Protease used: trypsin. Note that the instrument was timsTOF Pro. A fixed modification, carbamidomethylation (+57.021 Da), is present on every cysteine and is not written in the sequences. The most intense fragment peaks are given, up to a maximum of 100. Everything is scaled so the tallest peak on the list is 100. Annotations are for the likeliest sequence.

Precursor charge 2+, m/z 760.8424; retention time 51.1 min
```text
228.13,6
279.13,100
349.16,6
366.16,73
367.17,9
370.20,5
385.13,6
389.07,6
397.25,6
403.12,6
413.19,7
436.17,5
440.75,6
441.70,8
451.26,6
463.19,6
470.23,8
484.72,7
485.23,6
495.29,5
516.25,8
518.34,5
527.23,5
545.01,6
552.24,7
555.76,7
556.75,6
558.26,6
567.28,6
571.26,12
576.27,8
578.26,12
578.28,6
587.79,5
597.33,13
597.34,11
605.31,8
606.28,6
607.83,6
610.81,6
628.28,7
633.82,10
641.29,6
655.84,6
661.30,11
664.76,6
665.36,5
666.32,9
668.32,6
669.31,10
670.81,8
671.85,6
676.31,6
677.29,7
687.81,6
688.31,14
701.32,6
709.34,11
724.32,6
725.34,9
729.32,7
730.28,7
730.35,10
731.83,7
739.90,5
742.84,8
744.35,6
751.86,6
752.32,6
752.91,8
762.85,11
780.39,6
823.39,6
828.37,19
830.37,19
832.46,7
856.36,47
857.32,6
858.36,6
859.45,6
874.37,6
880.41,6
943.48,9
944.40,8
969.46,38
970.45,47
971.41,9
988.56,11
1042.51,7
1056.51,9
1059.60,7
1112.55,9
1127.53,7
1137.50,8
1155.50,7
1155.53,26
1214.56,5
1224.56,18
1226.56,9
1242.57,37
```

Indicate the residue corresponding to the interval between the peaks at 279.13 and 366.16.
The separation is 87.03, consistent with serine (S) at residue mass 87.03.

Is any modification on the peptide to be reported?
No modification to report.

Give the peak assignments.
{"279.13": "y2", "366.16": "y3", "552.24": "y4", "413.19": "b3", "571.26": "b5", "668.32": "b6", "725.34": "b7", "856.36": "b8", "969.46": "b9", "485.23": "b9++", "1155.53": "b10", "578.28": "b10++", "1242.57": "b11", "1137.50": "b10-H2O", "1224.56": "b11-H2O", "661.30": "b12-H2O++", "828.37": "a8", "1127.53": "a10", "751.86": "parent-H2O++", "349.16": "int. QHT-H2O", "367.17": "int. QHT"}

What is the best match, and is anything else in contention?
* FQHTGPGMLWSPY, secure

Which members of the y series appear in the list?
y2, y3 and y4.

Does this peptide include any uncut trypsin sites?
The peptide contains none.

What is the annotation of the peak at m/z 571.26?
The ion observed at m/z 571.26 is b5. It represents the first 5 residues (FQHTG), charge 1+.

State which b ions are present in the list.
b3, b5, b6, b7, b8, b9, b10 and b11.